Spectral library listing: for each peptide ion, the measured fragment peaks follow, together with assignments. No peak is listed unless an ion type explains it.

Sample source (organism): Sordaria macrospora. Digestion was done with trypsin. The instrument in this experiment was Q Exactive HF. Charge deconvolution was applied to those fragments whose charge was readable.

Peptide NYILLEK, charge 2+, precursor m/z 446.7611
peak 84.045 4 immonium E-H2O
peak 84.081 16 immonium K-NH3
peak 86.097 100 immonium L/I
peak 87.056 13 a1
peak 102.056 4 immonium E
peak 129.103 27 y1-H2O
peak 130.087 21 y1-NH3
peak 136.076 80 immonium Y
peak 147.113 32 y1
peak 199.181 20 IL-CO internal
peak 215.139 4 LE-CO internal
peak 227.176 33 IL internal
peak 243.135 11 LE internal
peak 250.119 90 a2
peak 258.145 29 y2-H2O
peak 276.156 34 y2
peak 278.114 14 b2
peak 340.260 5 ILL internal
peak 356.218 5 LLE internal
peak 389.240 43 y3
peak 391.198 8 b3
peak 502.324 85 y4
peak 615.408 48 y5
Assignment confidence: 0.99